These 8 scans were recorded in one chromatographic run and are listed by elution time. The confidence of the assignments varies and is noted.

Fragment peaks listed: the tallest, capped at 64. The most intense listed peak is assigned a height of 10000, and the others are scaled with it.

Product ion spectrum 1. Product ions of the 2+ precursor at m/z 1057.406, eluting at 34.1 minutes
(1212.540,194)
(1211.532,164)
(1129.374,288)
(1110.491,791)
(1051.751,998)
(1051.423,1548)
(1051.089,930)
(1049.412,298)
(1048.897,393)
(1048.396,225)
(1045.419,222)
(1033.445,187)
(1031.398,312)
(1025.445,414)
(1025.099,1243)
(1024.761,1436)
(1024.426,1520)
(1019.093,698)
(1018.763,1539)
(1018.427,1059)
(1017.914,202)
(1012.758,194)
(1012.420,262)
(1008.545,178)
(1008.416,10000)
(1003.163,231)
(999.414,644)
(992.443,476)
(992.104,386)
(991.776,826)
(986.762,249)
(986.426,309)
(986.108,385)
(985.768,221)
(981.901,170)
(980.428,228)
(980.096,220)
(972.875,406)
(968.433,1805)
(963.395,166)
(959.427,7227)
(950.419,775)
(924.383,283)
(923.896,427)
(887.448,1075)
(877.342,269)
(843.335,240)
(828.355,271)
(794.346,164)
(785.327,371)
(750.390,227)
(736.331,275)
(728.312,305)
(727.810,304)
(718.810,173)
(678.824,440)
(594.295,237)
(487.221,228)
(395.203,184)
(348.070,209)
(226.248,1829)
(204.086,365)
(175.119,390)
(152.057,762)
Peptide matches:
* VYS(+79.97)DDERS(+79.97)DHGVQAGYR - 85%
* VY(+79.97)SDDERS(+79.97)DHGVQAGYR - 10%
Peak identities for the leading candidate:
(1212.540,194) (none)
(1211.532,164) (none)
(1129.374,288) (b9-H3PO4)
(1110.491,791) (none)
(1051.751,998) (none)
(1051.423,1548) (none)
(1051.089,930) (none)
(1049.412,298) (none)
(1048.897,393) (p-NH3^2)
(1048.396,225) (p-H2O^2)
(1045.419,222) (none)
(1033.445,187) (none)
(1031.398,312) (none)
(1025.445,414) (none)
(1025.099,1243) (none)
(1024.761,1436) (none)
(1024.426,1520) (none)
(1019.093,698) (none)
(1018.763,1539) (none)
(1018.427,1059) (none)
(1017.914,202) (none)
(1012.758,194) (none)
(1012.420,262) (none)
(1008.545,178) (none)
(1008.416,10000) (p-H3PO4^2)
(1003.163,231) (none)
(999.414,644) (none)
(992.443,476) (none)
(992.104,386) (none)
(991.776,826) (none)
(986.762,249) (none)
(986.426,309) (none)
(986.108,385) (none)
(985.768,221) (none)
(981.901,170) (none)
(980.428,228) (none)
(980.096,220) (none)
(972.875,406) (none)
(968.433,1805) (none)
(963.395,166) (none)
(959.427,7227) (none)
(950.419,775) (none)
(924.383,283) (none)
(923.896,427) (none)
(887.448,1075) (y8)
(877.342,269) (y15-H3PO4^2)
(843.335,240) (none)
(828.355,271) (none)
(794.346,164) (none)
(785.327,371) (y13^2)
(750.390,227) (y7)
(736.331,275) (y13-H3PO4^2)
(728.312,305) (y12^2 13C)
(727.810,304) (y12^2)
(718.810,173) (y12-H2O^2)
(678.824,440) (y12-H3PO4^2)
(594.295,237) (y5)
(487.221,228) (none)
(395.203,184) (y3)
(348.070,209) (none)
(226.248,1829) (none)
(204.086,365) (none)
(175.119,390) (y1)
(152.057,762) (none)

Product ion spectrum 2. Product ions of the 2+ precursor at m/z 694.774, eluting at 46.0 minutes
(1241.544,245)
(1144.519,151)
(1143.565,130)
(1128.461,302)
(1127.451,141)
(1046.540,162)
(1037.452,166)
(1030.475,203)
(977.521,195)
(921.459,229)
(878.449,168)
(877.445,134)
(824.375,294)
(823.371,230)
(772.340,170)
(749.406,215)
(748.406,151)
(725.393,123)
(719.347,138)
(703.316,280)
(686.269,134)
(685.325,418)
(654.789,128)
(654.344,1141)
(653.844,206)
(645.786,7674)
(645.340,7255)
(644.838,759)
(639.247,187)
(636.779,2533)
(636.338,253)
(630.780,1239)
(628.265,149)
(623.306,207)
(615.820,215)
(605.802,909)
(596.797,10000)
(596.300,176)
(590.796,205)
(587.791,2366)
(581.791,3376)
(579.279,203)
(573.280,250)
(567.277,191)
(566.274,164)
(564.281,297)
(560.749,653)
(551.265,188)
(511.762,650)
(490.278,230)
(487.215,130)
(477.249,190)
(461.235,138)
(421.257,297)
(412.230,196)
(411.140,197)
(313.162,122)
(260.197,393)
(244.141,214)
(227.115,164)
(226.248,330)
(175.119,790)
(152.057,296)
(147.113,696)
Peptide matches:
* S(+79.97)TFRNDS(+79.97)FVR - 55%
* ST(+79.97)FRNDS(+79.97)FVR - 40%
Peak identities for the leading candidate:
(1241.544,245) (none)
(1144.519,151) (none)
(1143.565,130) (none)
(1128.461,302) (none)
(1127.451,141) (none)
(1046.540,162) (none)
(1037.452,166) (none)
(1030.475,203) (none)
(977.521,195) (none)
(921.459,229) (none)
(878.449,168) (none)
(877.445,134) (none)
(824.375,294) (none)
(823.371,230) (none)
(772.340,170) (none)
(749.406,215) (none)
(748.406,151) (none)
(725.393,123) (none)
(719.347,138) (y6-H3PO4)
(703.316,280) (b6-H3PO4)
(686.269,134) (b5)
(685.325,418) (none)
(654.789,128) (none)
(654.344,1141) (none)
(653.844,206) (none)
(645.786,7674) (p-H3PO4^2)
(645.340,7255) (none)
(644.838,759) (none)
(639.247,187) (none)
(636.779,2533) (none)
(636.338,253) (none)
(630.780,1239) (none)
(628.265,149) (none)
(623.306,207) (none)
(615.820,215) (none)
(605.802,909) (none)
(596.797,10000) (none)
(596.300,176) (none)
(590.796,205) (none)
(587.791,2366) (none)
(581.791,3376) (none)
(579.279,203) (none)
(573.280,250) (none)
(567.277,191) (none)
(566.274,164) (none)
(564.281,297) (none)
(560.749,653) (y8^2)
(551.265,188) (none)
(511.762,650) (y8-H3PO4^2)
(490.278,230) (y4-H3PO4)
(487.215,130) (y7^2)
(477.249,190) (none)
(461.235,138) (none)
(421.257,297) (y3)
(412.230,196) (none)
(411.140,197) (none)
(313.162,122) (none)
(260.197,393) (none)
(244.141,214) (none)
(227.115,164) (none)
(226.248,330) (none)
(175.119,790) (y1)
(152.057,296) (none)
(147.113,696) (none)

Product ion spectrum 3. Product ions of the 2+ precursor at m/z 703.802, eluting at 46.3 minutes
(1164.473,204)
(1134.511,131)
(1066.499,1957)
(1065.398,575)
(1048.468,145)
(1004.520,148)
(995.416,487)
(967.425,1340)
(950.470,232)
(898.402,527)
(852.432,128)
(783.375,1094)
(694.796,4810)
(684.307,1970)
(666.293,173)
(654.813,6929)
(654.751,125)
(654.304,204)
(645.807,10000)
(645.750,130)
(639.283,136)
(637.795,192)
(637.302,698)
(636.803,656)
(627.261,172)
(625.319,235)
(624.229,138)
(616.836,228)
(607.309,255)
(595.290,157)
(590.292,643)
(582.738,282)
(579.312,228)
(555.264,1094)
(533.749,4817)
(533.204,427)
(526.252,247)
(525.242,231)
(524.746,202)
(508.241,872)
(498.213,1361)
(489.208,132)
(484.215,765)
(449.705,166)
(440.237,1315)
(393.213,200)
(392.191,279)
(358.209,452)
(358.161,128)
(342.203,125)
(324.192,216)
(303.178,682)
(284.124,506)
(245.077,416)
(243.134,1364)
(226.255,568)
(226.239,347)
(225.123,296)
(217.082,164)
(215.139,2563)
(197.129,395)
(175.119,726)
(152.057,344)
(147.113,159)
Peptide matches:
* EIVS(+79.97)DVEDHQR - 99%
Species: Arabidopsis thaliana
Peak identities:
(1164.473,204) (y9)
(1134.511,131) (b10-H3PO4)
(1066.499,1957) (y9-H3PO4)
(1065.398,575) (y8)
(1048.468,145) (none)
(1004.520,148) (none)
(995.416,487) (none)
(967.425,1340) (y8-H3PO4)
(950.470,232) (none)
(898.402,527) (y7)
(852.432,128) (none)
(783.375,1094) (y6)
(694.796,4810) (p-H2O^2)
(684.307,1970) (y5)
(666.293,173) (y5-H2O)
(654.813,6929) (p-H3PO4^2)
(654.751,125) (none)
(654.304,204) (none)
(645.807,10000) (none)
(645.750,130) (none)
(639.283,136) (y10^2)
(637.795,192) (none)
(637.302,698) (none)
(636.803,656) (none)
(627.261,172) (none)
(625.319,235) (b6-H3PO4)
(624.229,138) (b5)
(616.836,228) (none)
(607.309,255) (none)
(595.290,157) (none)
(590.292,643) (y10-H3PO4^2)
(582.738,282) (y9^2)
(579.312,228) (none)
(555.264,1094) (y4)
(533.749,4817) (y9-H3PO4^2)
(533.204,427) (y8^2)
(526.252,247) (b5-H3PO4)
(525.242,231) (none)
(524.746,202) (none)
(508.241,872) (none)
(498.213,1361) (none)
(489.208,132) (none)
(484.215,765) (y8-H3PO4^2)
(449.705,166) (y7^2)
(440.237,1315) (y3)
(393.213,200) (none)
(392.191,279) (y6^2)
(358.209,452) (none)
(358.161,128) (none)
(342.203,125) (b3)
(324.192,216) (b3-H2O)
(303.178,682) (y2)
(284.124,506) (none)
(245.077,416) (ED internal)
(243.134,1364) (b2)
(226.255,568) (none)
(226.239,347) (none)
(225.123,296) (b2-H2O)
(217.082,164) (ED-CO internal)
(215.139,2563) (a2)
(197.129,395) (none)
(175.119,726) (y1)
(152.057,344) (none)
(147.113,159) (none)

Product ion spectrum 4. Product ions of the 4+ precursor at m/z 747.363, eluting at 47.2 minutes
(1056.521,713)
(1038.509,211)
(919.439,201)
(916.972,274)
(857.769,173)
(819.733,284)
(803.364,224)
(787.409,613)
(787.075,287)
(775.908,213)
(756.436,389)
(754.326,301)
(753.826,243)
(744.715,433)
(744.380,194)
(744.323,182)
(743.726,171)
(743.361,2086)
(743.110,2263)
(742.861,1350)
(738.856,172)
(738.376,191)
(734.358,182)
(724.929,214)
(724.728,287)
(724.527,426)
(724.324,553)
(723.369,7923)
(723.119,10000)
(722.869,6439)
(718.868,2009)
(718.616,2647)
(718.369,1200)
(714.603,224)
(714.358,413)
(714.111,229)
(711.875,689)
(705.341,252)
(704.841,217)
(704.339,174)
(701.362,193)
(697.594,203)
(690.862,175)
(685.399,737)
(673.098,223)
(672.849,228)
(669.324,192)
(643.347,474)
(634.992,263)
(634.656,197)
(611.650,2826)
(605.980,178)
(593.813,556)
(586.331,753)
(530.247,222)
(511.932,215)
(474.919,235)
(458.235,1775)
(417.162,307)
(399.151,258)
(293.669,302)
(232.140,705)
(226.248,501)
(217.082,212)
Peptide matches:
* EASELKESLS(+79.97)PGQQHVSQNTAVKPEGR - 65%
* EASELKES(+79.97)LSPGQQHVSQNTAVKPEGR - 25%
Peak identities for the leading candidate:
(1056.521,713) (b10-H3PO4)
(1038.509,211) (none)
(919.439,201) (none)
(916.972,274) (y17^2)
(857.769,173) (none)
(819.733,284) (y22^3)
(803.364,224) (none)
(787.409,613) (none)
(787.075,287) (none)
(775.908,213) (y14^2)
(756.436,389) (y7)
(754.326,301) (none)
(753.826,243) (none)
(744.715,433) (none)
(744.380,194) (none)
(744.323,182) (none)
(743.726,171) (none)
(743.361,2086) (p-NH3^4 13C)
(743.110,2263) (p-NH3^4)
(742.861,1350) (p-H2O^4)
(738.856,172) (none)
(738.376,191) (none)
(734.358,182) (none)
(724.929,214) (none)
(724.728,287) (none)
(724.527,426) (none)
(724.324,553) (none)
(723.369,7923) (p-H3PO4^4 13C2)
(723.119,10000) (p-H3PO4^4 13C)
(722.869,6439) (p-H3PO4^4)
(718.868,2009) (none)
(718.616,2647) (none)
(718.369,1200) (none)
(714.603,224) (none)
(714.358,413) (none)
(714.111,229) (none)
(711.875,689) (y13^2)
(705.341,252) (none)
(704.841,217) (none)
(704.339,174) (none)
(701.362,193) (none)
(697.594,203) (none)
(690.862,175) (none)
(685.399,737) (y6)
(673.098,223) (none)
(672.849,228) (none)
(669.324,192) (none)
(643.347,474) (y12^2)
(634.992,263) (none)
(634.656,197) (none)
(611.650,2826) (y17^3)
(605.980,178) (none)
(593.813,556) (y11^2)
(586.331,753) (y5)
(530.247,222) (b5)
(511.932,215) (none)
(474.919,235) (y13^3)
(458.235,1775) (y4)
(417.162,307) (b4)
(399.151,258) (b4-H2O)
(293.669,302) (y5^2)
(232.140,705) (y2)
(226.248,501) (none)
(217.082,212) (none)

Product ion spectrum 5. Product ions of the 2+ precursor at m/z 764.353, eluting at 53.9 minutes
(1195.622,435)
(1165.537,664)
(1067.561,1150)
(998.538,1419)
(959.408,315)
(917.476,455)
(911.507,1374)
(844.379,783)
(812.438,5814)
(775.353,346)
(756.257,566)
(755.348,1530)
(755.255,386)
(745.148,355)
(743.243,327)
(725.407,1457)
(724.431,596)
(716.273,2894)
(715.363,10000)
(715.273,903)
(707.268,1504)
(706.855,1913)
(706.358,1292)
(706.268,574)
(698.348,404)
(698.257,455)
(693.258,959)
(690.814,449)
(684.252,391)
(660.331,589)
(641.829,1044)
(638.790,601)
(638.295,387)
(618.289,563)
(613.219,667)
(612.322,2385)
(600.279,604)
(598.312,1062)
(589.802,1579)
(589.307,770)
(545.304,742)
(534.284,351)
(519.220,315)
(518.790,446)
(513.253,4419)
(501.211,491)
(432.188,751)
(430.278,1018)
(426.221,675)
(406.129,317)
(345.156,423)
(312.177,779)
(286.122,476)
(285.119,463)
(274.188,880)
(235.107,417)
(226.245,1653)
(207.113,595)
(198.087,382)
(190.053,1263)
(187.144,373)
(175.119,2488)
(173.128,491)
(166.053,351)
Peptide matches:
* FSQS(+79.97)SVSLVSNHR - 99%
Peak identities:
(1195.622,435) (y11-H3PO4)
(1165.537,664) (y10)
(1067.561,1150) (y10-H3PO4)
(998.538,1419) (y9)
(959.408,315) (none)
(917.476,455) (b9-H3PO4)
(911.507,1374) (y8)
(844.379,783) (none)
(812.438,5814) (y7)
(775.353,346) (none)
(756.257,566) (none)
(755.348,1530) (p-H2O^2)
(755.255,386) (none)
(745.148,355) (none)
(743.243,327) (none)
(725.407,1457) (y6)
(724.431,596) (none)
(716.273,2894) (none)
(715.363,10000) (p-H3PO4^2)
(715.273,903) (none)
(707.268,1504) (none)
(706.855,1913) (none)
(706.358,1292) (none)
(706.268,574) (none)
(698.348,404) (none)
(698.257,455) (b6-H2O)
(693.258,959) (none)
(690.814,449) (y12^2)
(684.252,391) (none)
(660.331,589) (none)
(641.829,1044) (y12-H3PO4^2)
(638.790,601) (y11-NH3^2)
(638.295,387) (y11-H2O^2)
(618.289,563) (b6-H3PO4)
(613.219,667) (none)
(612.322,2385) (y5)
(600.279,604) (none)
(598.312,1062) (y11-H3PO4^2)
(589.802,1579) (none)
(589.307,770) (none)
(545.304,742) (none)
(534.284,351) (y10-H3PO4^2)
(519.220,315) (b5-H3PO4)
(518.790,446) (none)
(513.253,4419) (y4)
(501.211,491) (none)
(432.188,751) (b4-H3PO4)
(430.278,1018) (none)
(426.221,675) (y3)
(406.129,317) (none)
(345.156,423) (b3-H2O)
(312.177,779) (y2)
(286.122,476) (none)
(285.119,463) (none)
(274.188,880) (none)
(235.107,417) (b2)
(226.245,1653) (none)
(207.113,595) (a2)
(198.087,382) (none)
(190.053,1263) (none)
(187.144,373) (none)
(175.119,2488) (y1)
(173.128,491) (none)
(166.053,351) (none)

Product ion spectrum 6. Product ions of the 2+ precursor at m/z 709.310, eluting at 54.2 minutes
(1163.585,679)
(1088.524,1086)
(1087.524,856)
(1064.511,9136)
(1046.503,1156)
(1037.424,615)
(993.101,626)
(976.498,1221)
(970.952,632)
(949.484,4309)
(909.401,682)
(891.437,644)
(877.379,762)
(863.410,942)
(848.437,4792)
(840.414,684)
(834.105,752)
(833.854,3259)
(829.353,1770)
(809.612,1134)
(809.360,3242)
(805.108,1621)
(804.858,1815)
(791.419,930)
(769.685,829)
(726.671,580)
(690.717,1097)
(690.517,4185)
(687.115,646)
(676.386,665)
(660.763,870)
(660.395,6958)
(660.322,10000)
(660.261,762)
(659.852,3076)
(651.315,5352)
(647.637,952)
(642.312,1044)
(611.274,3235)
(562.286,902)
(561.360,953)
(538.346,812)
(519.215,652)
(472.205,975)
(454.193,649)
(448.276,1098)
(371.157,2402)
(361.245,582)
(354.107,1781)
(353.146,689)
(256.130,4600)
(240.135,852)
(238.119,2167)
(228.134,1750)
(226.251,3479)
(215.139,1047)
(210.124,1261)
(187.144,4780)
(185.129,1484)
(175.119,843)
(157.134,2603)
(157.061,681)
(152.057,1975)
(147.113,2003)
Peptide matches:
* S(+79.97)SVDTGDDLSTLK - 60%
* SS(+79.97)VDTGDDLSTLK - 35%
Peak identities for the leading candidate:
(1163.585,679) (y11)
(1088.524,1086) (none)
(1087.524,856) (none)
(1064.511,9136) (y10)
(1046.503,1156) (y10-H2O)
(1037.424,615) (none)
(993.101,626) (none)
(976.498,1221) (none)
(970.952,632) (none)
(949.484,4309) (y9)
(909.401,682) (none)
(891.437,644) (none)
(877.379,762) (none)
(863.410,942) (none)
(848.437,4792) (y8)
(840.414,684) (none)
(834.105,752) (none)
(833.854,3259) (none)
(829.353,1770) (none)
(809.612,1134) (none)
(809.360,3242) (none)
(805.108,1621) (none)
(804.858,1815) (none)
(791.419,930) (y7)
(769.685,829) (none)
(726.671,580) (none)
(690.717,1097) (none)
(690.517,4185) (none)
(687.115,646) (none)
(676.386,665) (y6)
(660.763,870) (none)
(660.395,6958) (none)
(660.322,10000) (p-H3PO4^2)
(660.261,762) (none)
(659.852,3076) (none)
(651.315,5352) (none)
(647.637,952) (none)
(642.312,1044) (none)
(611.274,3235) (none)
(562.286,902) (none)
(561.360,953) (y5)
(538.346,812) (none)
(519.215,652) (none)
(472.205,975) (b5-H3PO4)
(454.193,649) (none)
(448.276,1098) (y4)
(371.157,2402) (b4-H3PO4)
(361.245,582) (y3)
(354.107,1781) (b3)
(353.146,689) (none)
(256.130,4600) (b3-H3PO4)
(240.135,852) (none)
(238.119,2167) (none)
(228.134,1750) (none)
(226.251,3479) (none)
(215.139,1047) (none)
(210.124,1261) (none)
(187.144,4780) (none)
(185.129,1484) (none)
(175.119,843) (none)
(157.134,2603) (none)
(157.061,681) (b2-H3PO4)
(152.057,1975) (none)
(147.113,2003) (y1)

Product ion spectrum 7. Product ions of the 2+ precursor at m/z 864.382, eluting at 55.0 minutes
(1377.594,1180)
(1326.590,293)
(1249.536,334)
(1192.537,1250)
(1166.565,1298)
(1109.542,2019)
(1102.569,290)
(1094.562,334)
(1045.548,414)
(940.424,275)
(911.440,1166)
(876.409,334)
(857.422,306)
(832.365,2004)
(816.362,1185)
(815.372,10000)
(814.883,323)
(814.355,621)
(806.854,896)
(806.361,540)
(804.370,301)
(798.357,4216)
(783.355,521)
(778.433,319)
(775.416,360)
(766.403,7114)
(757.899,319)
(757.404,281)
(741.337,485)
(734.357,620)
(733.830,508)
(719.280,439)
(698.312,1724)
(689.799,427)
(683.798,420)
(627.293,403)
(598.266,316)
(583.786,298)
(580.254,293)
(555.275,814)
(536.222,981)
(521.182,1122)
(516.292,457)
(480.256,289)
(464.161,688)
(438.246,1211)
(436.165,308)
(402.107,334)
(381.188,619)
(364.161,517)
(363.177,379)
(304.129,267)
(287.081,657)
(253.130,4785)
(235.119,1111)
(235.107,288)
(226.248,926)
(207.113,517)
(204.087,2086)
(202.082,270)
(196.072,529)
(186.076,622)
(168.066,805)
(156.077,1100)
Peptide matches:
* S(+79.97)NIADLASPSRPPS(+79.97)R - 30%
* SNIADLAS(+79.97)PSRPPS(+79.97)R - 30%
Peak identities for the leading candidate:
(1377.594,1180) (none)
(1326.590,293) (none)
(1249.536,334) (none)
(1192.537,1250) (b11)
(1166.565,1298) (none)
(1109.542,2019) (none)
(1102.569,290) (none)
(1094.562,334) (b11-H3PO4)
(1045.548,414) (none)
(940.424,275) (none)
(911.440,1166) (none)
(876.409,334) (y7)
(857.422,306) (none)
(832.365,2004) (none)
(816.362,1185) (none)
(815.372,10000) (none)
(814.883,323) (none)
(814.355,621) (none)
(806.854,896) (none)
(806.361,540) (none)
(804.370,301) (none)
(798.357,4216) (none)
(783.355,521) (none)
(778.433,319) (y7-H3PO4)
(775.416,360) (none)
(766.403,7114) (none)
(757.899,319) (none)
(757.404,281) (none)
(741.337,485) (none)
(734.357,620) (none)
(733.830,508) (none)
(719.280,439) (none)
(698.312,1724) (none)
(689.799,427) (none)
(683.798,420) (none)
(627.293,403) (none)
(598.266,316) (none)
(583.786,298) (none)
(580.254,293) (none)
(555.275,814) (none)
(536.222,981) (y4)
(521.182,1122) (none)
(516.292,457) (none)
(480.256,289) (none)
(464.161,688) (none)
(438.246,1211) (y4-H3PO4)
(436.165,308) (none)
(402.107,334) (none)
(381.188,619) (none)
(364.161,517) (none)
(363.177,379) (none)
(304.129,267) (none)
(287.081,657) (none)
(253.130,4785) (none)
(235.119,1111) (none)
(235.107,288) (none)
(226.248,926) (none)
(207.113,517) (none)
(204.087,2086) (none)
(202.082,270) (none)
(196.072,529) (none)
(186.076,622) (none)
(168.066,805) (none)
(156.077,1100) (none)

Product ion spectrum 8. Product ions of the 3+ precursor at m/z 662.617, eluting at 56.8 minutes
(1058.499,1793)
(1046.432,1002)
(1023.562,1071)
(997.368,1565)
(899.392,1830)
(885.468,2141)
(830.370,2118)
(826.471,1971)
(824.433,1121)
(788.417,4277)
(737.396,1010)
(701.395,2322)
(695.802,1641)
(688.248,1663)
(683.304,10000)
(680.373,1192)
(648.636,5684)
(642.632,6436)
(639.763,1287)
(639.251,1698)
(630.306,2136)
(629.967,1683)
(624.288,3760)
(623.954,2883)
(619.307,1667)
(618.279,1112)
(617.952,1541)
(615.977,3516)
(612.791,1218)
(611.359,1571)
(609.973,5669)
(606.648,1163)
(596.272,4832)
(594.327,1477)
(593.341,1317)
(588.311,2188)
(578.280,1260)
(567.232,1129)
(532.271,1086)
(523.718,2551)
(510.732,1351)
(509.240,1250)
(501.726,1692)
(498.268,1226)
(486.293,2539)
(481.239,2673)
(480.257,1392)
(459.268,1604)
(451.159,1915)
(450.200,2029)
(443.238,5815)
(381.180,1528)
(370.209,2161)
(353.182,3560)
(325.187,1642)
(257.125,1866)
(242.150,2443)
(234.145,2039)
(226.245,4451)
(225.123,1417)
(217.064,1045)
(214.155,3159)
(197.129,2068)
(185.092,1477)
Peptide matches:
* QLGAQLSGSM(+15.99)S(+79.97)FSSQM(+15.99)SK - 99%
Peak identities:
(1058.499,1793) (b11-H3PO4)
(1046.432,1002) (y9-H3PO4)
(1023.562,1071) (none)
(997.368,1565) (y8)
(899.392,1830) (y8-H3PO4)
(885.468,2141) (none)
(830.370,2118) (y7)
(826.471,1971) (none)
(824.433,1121) (b9-H2O)
(788.417,4277) (none)
(737.396,1010) (b8-H2O)
(701.395,2322) (none)
(695.802,1641) (y13-H3PO4^2)
(688.248,1663) (y12^2)
(683.304,10000) (y6)
(680.373,1192) (b7-H2O)
(648.636,5684) (none)
(642.632,6436) (none)
(639.763,1287) (none)
(639.251,1698) (none)
(630.306,2136) (none)
(629.967,1683) (none)
(624.288,3760) (none)
(623.954,2883) (none)
(619.307,1667) (y6-CH4SO)
(618.279,1112) (none)
(617.952,1541) (none)
(615.977,3516) (none)
(612.791,1218) (none)
(611.359,1571) (none)
(609.973,5669) (none)
(606.648,1163) (none)
(596.272,4832) (y5)
(594.327,1477) (b6-NH3)
(593.341,1317) (b6-H2O)
(588.311,2188) (none)
(578.280,1260) (none)
(567.232,1129) (y10-H3PO4^2)
(532.271,1086) (y5-CH4SO)
(523.718,2551) (y9-H3PO4^2)
(510.732,1351) (none)
(509.240,1250) (y4)
(501.726,1692) (none)
(498.268,1226) (b5)
(486.293,2539) (none)
(481.239,2673) (b5-NH3)
(480.257,1392) (b5-H2O)
(459.268,1604) (none)
(451.159,1915) (none)
(450.200,2029) (y8-H3PO4^2)
(443.238,5815) (none)
(381.180,1528) (y3)
(370.209,2161) (b4)
(353.182,3560) (b4-NH3)
(325.187,1642) (none)
(257.125,1866) (GAQ internal)
(242.150,2443) (b2)
(234.145,2039) (y2)
(226.245,4451) (none)
(225.123,1417) (b2-NH3)
(217.064,1045) (none)
(214.155,3159) (a2)
(197.129,2068) (none)
(185.092,1477) (none)

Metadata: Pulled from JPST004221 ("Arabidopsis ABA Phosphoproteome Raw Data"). Taxonomy: Arabidopsis thaliana. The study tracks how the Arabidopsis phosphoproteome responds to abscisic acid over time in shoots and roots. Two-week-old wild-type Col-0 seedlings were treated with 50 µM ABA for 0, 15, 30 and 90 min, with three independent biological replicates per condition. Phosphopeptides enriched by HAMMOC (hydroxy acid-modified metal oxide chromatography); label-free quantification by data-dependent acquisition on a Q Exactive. Sample conditions: strain: Col-0; genotype: wild type; material: shoot; treatment: abscisic acid (ABA); dose: 50 µM; time: 90 min; extract: phosphopeptide enrichment (HAMMOC). The digestion used trypsin. Spectra from Q Exactive, fragmentation method HCD.